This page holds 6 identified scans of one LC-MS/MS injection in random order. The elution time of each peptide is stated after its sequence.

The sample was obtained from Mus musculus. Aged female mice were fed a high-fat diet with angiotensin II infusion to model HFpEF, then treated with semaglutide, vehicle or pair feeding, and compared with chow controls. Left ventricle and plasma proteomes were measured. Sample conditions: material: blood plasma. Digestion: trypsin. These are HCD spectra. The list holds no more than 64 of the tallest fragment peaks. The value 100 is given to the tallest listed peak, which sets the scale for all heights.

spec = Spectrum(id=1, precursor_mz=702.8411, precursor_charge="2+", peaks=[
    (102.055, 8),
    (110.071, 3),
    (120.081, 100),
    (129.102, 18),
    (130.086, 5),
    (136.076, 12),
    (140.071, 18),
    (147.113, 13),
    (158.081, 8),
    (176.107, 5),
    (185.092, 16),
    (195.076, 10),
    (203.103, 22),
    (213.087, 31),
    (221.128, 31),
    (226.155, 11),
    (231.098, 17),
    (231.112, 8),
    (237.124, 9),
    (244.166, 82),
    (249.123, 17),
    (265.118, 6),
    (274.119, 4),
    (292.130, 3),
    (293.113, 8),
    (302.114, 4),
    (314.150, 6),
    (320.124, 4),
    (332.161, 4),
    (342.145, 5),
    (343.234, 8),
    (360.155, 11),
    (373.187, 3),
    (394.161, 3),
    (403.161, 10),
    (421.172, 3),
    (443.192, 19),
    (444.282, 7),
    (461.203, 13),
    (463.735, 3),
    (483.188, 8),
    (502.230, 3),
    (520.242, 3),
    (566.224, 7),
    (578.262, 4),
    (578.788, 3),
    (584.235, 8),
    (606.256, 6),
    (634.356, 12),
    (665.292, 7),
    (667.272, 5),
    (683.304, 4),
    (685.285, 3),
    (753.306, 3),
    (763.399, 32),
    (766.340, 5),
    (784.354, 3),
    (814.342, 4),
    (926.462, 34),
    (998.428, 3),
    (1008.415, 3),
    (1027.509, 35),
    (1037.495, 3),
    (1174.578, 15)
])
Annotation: a1+ 102.06, immonium F 120.08, y1-H2O+ 129.10, y1-NH3+ 130.09, immonium Y 136.08, y1+ 147.11, a2+ 203.10, b2-H2O+ 213.09, internal-TF-CO 221.13, y2-H2O+ 226.16, b2+ 231.10, internal-TF-H2O 231.11, internal-TY-CO 237.12, y2+ 244.17, internal-TF 249.12, internal-TY 265.12, internal-W[Trp->Kynurenin]T-H2O 274.12, internal-W[Trp->Kynurenin]T 292.13, internal-YE 293.11, internal-EW[Trp->Kynurenin]-H2O 302.11, internal-EW[Trp->Kynurenin] 320.12, y3+ 343.23, b3-H2O+ 360.16, internal-TYE 394.16, internal-EW[Trp->Kynurenin]T-H2O 403.16, internal-EW[Trp->Kynurenin]T 421.17, y4+ 444.28, b4-H2O+ 461.20, y7++ 463.74, internal-YEW[Trp->Kynurenin] 483.19, internal-EW[Trp->Kynurenin]TV 520.24, y9-H2O++ 578.79, internal-TYEW[Trp->Kynurenin] 584.24, y5+ 634.36, b6-H2O+ 753.31, y6+ 763.40, y7+ 926.46, y8+ 1027.51, y9+ 1174.58
Shortlist:
1. ETFTYEW[Trp->Kynurenin]TVPK - 0.90
Elution time: 36.9 minutes

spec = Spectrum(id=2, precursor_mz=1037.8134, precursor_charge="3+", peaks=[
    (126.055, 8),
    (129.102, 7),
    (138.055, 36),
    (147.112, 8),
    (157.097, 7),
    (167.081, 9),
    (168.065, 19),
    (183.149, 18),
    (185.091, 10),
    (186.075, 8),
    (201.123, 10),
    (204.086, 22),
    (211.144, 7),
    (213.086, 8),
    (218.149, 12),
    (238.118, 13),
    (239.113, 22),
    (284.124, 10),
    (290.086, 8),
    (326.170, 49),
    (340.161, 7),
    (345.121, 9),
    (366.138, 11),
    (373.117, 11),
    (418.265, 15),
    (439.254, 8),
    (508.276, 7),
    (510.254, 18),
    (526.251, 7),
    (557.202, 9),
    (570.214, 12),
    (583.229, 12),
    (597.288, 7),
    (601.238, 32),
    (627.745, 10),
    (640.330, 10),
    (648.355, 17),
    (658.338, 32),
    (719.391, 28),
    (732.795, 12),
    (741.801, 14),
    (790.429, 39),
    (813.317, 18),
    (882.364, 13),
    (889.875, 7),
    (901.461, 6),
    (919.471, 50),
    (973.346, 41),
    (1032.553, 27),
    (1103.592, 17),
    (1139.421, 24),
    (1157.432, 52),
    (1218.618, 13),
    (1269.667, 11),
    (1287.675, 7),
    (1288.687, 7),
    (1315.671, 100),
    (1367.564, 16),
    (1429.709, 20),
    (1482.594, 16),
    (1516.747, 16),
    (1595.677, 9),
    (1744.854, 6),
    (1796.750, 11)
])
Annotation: y1-H2O+ 129.10, y1+ 147.11, internal-PS-CO 157.10, internal-PS-H2O 167.08, internal-PI-CO 183.15, internal-PS 185.09, y2-NH3+ 201.12, internal-PI 211.14, internal-PD 213.09, y2+ 218.15, b2+ 239.11, internal-PS[Formyl]A 284.12, internal-PID 326.17, b3+ 340.16, internal-C[Carbamidomethyl]PS 345.12, internal-C[Carbamidomethyl]PD 373.12, y4+ 418.27, internal-PIDL 439.25, internal-PSPID 510.25, internal-PS[Formyl]ALE 526.25, internal-PDC[Carbamidomethyl]PS 557.20, b10-H2O++ 570.21, b5-H2O+ 583.23, internal-PS[Formyl]ALEA 597.29, b5+ 601.24, b11++ 627.75, internal-PIDLSN 640.33, y6+ 648.36, y13++ 658.34, y7+ 719.39, b13-H2O++ 732.80, b13++ 741.80, y8+ 790.43, b7+ 813.32, b16-H2O++ 889.88, y9-H2O+ 901.46, y9+ 919.47, b8+ 973.35, y10+ 1032.55, y11+ 1103.59, b10-H2O+ 1139.42, b10+ 1157.43, y12+ 1218.62, y13+ 1315.67, b12+ 1367.56, y14+ 1429.71, b13+ 1482.59, y15+ 1516.75, b14+ 1595.68, y17+ 1744.85, b16+ 1796.75
Shortlist:
1. THTTC[Carbamidomethyl]PDC[Carbamidomethyl]PSPIDLSNPS[Formyl]ALEAATESLAK - 0.90
Elution time: 53.8 minutes

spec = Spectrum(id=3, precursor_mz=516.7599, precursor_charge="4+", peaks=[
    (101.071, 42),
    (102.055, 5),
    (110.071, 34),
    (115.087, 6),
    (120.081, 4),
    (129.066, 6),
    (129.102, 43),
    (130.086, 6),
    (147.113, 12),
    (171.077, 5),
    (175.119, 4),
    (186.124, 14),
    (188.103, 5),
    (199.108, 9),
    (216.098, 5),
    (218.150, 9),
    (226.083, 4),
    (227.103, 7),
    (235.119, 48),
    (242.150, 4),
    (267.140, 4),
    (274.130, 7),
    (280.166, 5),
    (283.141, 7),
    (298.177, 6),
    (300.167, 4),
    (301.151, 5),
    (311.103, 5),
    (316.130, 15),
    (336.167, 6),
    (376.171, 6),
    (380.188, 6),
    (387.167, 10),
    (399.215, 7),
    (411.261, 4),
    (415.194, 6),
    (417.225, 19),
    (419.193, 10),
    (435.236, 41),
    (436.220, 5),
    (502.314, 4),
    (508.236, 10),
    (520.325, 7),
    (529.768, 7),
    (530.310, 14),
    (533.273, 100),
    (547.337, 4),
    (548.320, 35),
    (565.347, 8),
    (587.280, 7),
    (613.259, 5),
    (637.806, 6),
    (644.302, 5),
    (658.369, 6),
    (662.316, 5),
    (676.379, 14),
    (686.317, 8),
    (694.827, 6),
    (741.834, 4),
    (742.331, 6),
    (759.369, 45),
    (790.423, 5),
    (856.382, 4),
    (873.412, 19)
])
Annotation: immonium Q 101.07, immonium E 102.06, immonium H 110.07, y1-H2O+ 129.10, y1-NH3+ 130.09, y1+ 147.11, internal-GK 186.12, internal-NT-CO 188.10, internal-PT 199.11, internal-NT 216.10, y2+ 218.15, internal-PE 227.10, b2+ 235.12, internal-LQ 242.15, y4++ 267.14, internal-PTV-H2O 280.17, internal-PTV 298.18, internal-GKN 300.17, internal-DGK 301.15, internal-PW[Dioxidation] 316.13, b3+ 336.17, y6++ 380.19, internal-PW[Dioxidation]A 387.17, internal-PTVL 411.26, internal-DGKN 415.19, b4-H2O+ 417.23, y3-NH3+ 419.19, b4+ 435.24, y3+ 436.22, a5+ 520.33, y9++ 529.77, b5-H2O+ 530.31, y4+ 533.27, b5+ 548.32, y10++ 587.28, internal-PEPW[Dioxidation]A 613.26, y11++ 637.81, y5-H2O+ 644.30, b6-H2O+ 658.37, y5+ 662.32, b6+ 676.38, y12-NH3++ 686.32, y12++ 694.83, y6+ 759.37, b7+ 790.42, y7-NH3+ 856.38, y7+ 873.41
Shortlist:
1. HPTVLQNTDGKNPEPW[Dioxidation]AK - 0.90
Elution time: 17.2 minutes

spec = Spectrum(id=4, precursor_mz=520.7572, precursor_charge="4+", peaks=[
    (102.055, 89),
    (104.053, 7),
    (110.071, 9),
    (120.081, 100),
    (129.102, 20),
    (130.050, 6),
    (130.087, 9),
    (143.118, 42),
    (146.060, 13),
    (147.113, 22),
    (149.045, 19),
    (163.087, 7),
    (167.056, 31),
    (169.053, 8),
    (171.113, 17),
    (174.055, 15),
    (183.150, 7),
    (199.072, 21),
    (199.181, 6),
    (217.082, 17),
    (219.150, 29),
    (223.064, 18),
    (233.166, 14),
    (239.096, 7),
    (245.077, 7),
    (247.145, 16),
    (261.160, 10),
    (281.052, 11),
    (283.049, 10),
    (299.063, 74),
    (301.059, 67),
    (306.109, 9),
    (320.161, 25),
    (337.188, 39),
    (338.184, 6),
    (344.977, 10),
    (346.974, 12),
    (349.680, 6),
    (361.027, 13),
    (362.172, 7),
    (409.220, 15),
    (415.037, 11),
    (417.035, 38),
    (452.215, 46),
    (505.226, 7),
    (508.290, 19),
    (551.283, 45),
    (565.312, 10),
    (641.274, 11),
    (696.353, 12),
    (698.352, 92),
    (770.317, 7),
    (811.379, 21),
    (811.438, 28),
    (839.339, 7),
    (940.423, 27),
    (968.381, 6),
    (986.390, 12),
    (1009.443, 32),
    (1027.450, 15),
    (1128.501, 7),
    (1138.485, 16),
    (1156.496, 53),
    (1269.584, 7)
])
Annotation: immonium E 102.06, immonium M 104.05, immonium H 110.07, immonium F 120.08, y1-H2O+ 129.10, y1-NH3+ 130.09, a2+ 143.12, y1+ 147.11, b2+ 171.11, internal-ES-H2O 199.07, internal-ES 217.08, internal-FV-CO 219.15, internal-IF-CO 233.17, internal-DE 245.08, internal-FV 247.15, internal-IF 261.16, internal-DW[Trp->Kynurenin] 306.11, y2-NH3+ 320.16, y2+ 337.19, internal-VTH 338.18, y5++ 349.68, internal-FVD 362.17, b4+ 409.22, y3+ 452.22, b10-H2O++ 505.23, b5+ 508.29, y4+ 551.28, b6+ 565.31, b7+ 696.35, y5+ 698.35, b8+ 811.38, y6+ 811.44, b9+ 940.42, b10-H2O+ 1009.44, b10+ 1027.45, a11+ 1128.50, b11-H2O+ 1138.49, b11+ 1156.50, b12+ 1269.58
Shortlist:
1. AVTHVGMDESEIIFVDW[Trp->Kynurenin]K - 0.90
Elution time: 51.1 minutes

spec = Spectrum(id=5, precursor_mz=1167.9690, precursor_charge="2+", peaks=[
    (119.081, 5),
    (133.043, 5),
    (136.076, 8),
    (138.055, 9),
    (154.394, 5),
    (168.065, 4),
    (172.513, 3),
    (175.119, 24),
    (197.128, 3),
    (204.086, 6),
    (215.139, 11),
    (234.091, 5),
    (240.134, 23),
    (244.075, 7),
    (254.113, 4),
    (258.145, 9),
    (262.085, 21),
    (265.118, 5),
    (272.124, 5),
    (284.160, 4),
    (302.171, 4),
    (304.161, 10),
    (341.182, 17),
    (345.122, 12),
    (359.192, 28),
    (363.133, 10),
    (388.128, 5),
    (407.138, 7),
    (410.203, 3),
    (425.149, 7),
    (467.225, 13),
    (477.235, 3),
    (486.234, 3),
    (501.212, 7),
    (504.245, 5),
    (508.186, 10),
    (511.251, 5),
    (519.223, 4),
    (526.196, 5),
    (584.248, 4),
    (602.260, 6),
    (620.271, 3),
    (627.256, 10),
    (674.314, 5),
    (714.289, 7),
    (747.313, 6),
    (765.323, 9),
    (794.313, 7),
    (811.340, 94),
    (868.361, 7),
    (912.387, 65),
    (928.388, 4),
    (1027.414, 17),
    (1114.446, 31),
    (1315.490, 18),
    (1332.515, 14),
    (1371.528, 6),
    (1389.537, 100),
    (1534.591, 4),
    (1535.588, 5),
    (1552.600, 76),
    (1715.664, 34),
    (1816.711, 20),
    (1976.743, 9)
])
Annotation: immonium C(cam) 133.04, immonium Y 136.08, y1+ 175.12, internal-IT-H2O 197.13, internal-IT 215.14, internal-TC[Carbamidomethyl]-CO 234.09, b3-H2O+ 240.13, internal-TC[Carbamidomethyl]-H2O 244.08, b3+ 258.15, internal-TC[Carbamidomethyl] 262.09, internal-TY 265.12, internal-SIT-H2O 284.16, internal-SIT 302.17, y2+ 304.16, b4-H2O+ 341.18, internal-PSC[Carbamidomethyl] 345.12, b4+ 359.19, internal-TC[Carbamidomethyl]T 363.13, internal-C[Carbamidomethyl]TY-H2O 407.14, internal-C[Carbamidomethyl]TY 425.15, y3+ 467.23, b5-H2O+ 501.21, internal-PSC[Carbamidomethyl]Y 508.19, b5+ 519.22, internal-TC[Carbamidomethyl]TY 526.20, b6-H2O+ 602.26, b6+ 620.27, y4+ 627.26, y5+ 714.29, b7-H2O+ 765.32, y6-NH3+ 794.31, y6+ 811.34, y7+ 912.39, b8-H2O+ 928.39, y8+ 1027.41, y9+ 1114.45, y10-NH3+ 1315.49, y10+ 1332.52, y11-H2O+ 1371.53, y11+ 1389.54, y12-H2O+ 1534.59, y12-H2O+ M+1 1535.59, y12+ 1552.60, y13+ 1715.66, y14+ 1816.71, y15+ 1976.74
Shortlist:
1. GSITC[Carbamidomethyl]TYYGW[Dioxidation]SDTPSC[Carbamidomethyl]YER - 0.90
Elution time: 35.5 minutes

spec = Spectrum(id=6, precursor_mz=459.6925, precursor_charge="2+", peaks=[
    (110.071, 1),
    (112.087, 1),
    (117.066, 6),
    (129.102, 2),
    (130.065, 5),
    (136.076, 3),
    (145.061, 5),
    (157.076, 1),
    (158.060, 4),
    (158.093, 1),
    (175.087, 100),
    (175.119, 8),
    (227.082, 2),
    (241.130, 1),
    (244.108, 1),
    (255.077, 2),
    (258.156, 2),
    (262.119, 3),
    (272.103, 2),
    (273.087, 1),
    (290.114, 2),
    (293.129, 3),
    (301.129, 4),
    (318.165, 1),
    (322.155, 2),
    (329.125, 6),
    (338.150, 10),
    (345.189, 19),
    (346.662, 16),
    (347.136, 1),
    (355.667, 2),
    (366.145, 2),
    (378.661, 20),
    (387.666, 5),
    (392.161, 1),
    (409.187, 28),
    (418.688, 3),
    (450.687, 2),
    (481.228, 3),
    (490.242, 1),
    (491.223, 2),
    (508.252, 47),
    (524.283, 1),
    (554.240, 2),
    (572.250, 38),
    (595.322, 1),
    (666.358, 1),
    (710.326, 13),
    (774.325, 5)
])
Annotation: immonium R-NH3 112.09, a2+ 117.07, immonium Y 136.08, b2+ 145.06, y1-NH3+ 158.09, y1+ 175.12, y2-CH4SO+ 258.16, y2+ 322.16, b3-H2O+ 329.13, y3-CH4SO+ 345.19, b3+ 347.14, y5-CH4SO++ 355.67, y5-H2O++ 378.66, y5++ 387.67, y3-NH3+ 392.16, y3+ 409.19, p-H2O++ 450.69, y4-CH4SO+ 508.25, y4-H2O+ 554.24, y4+ 572.25, y5-CH4SO+ 710.33, y5+ 774.33
Shortlist:
1. GSW[Oxidation]YSM[Oxidation]R - 0.90
Elution time: 13.4 minutes